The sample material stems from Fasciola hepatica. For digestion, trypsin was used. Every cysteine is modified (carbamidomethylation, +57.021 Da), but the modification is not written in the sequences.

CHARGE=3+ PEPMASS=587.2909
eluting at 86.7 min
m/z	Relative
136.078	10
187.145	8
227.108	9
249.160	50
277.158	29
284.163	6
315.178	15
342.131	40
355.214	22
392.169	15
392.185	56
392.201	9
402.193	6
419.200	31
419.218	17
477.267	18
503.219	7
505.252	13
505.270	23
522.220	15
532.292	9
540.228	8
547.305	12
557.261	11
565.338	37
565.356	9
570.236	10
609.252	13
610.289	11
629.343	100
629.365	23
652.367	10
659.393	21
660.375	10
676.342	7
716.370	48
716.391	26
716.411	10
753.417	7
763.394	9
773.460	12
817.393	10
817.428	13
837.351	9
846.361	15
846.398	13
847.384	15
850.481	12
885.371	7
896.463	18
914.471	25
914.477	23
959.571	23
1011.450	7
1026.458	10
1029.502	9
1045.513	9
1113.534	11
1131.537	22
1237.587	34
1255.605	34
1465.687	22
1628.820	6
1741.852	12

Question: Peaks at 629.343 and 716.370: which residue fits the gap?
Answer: They sit 87.027 apart, and that matches serine (S) (residue mass 87.032).

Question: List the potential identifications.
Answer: IYDLPEDPTSPLPM[Oxidation]R [99%]

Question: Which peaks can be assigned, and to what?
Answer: 629.34 [y5], 392.19 [b3], 249.16 [a2], 716.37 [y6], 342.13 [internal-PED], 1255.61 [y11], 1237.59 [y11-H2O], 419.20 [y3], 277.16 [b2], 505.27 [b4], 914.48 [y8], 1131.54 [b10], 355.21 [y3-CH4SO], 1465.69 [y13-H2O], 896.46 [y8-H2O], 315.18 [y5(2+)], 817.43 [y7], 846.40 [b7], 850.48 [y8-CH4SO], 1113.53 [b10-H2O], 136.08 [immonium Y], 1026.46 [b9-H2O], 532.29 [y4], 1029.50 [y9], 676.34 [y12-NH3(2+)]

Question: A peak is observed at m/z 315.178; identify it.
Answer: m/z 315.178 corresponds to y5(2+), i.e. the last 5 residues (PLPMR), charge 2+.